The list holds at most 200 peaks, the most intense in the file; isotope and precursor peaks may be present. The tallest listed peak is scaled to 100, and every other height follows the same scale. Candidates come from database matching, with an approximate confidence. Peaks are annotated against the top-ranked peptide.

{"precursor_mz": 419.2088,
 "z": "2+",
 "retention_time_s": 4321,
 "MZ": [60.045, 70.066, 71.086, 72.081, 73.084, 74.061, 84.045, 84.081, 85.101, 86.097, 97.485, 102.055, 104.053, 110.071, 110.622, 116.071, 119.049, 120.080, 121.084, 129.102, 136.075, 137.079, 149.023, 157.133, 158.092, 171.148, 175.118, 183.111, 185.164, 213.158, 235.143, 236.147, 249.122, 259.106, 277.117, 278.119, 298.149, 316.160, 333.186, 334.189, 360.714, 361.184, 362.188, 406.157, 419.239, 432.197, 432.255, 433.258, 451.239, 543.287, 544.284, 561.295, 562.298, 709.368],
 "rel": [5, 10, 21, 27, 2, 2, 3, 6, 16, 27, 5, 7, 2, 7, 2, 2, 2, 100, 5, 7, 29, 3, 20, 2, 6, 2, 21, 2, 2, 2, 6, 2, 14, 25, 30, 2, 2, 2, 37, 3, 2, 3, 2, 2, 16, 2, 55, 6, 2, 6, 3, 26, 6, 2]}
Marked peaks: 175.118: y1, 333.186: y3, 432.255: y4, 561.295: y5, 277.117: b2, 406.157: b3, 158.092: y1-NH3, 316.160: y3-NH3, 543.287: y5-H2O, 259.106: b2-H2O, 102.055: a1, 249.122: a2, 60.045: imm. S, 72.081: imm. V, 74.061: imm. T, 84.045: imm. E-H2O, 120.080: imm. F, 73.084: imm. V isotope, 121.084: imm. F isotope, 278.119: b2 isotope, 334.189: y3 isotope, 433.258: y4 isotope, 562.298: y5 isotope
Peptide call: (+42.01)-SFEVGTR
Posterior probability: 99%
Modified residues: acetylation on the N-terminus
Monoisotopic mass: 836.4028 Da
Explained intensity: 65%
Bonds covered: 4 of 6
Residues whose order the peaks leave open: S1-F2, G5-T6

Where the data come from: Source species: Saccharomyces cerevisiae. Sample conditions: material: whole cell lysate, affinity pulldown eluate; medium: YPD; time: mid-exponential phase. The protein sample was treated with trypsin for digestion. Source instrument: Q Exactive.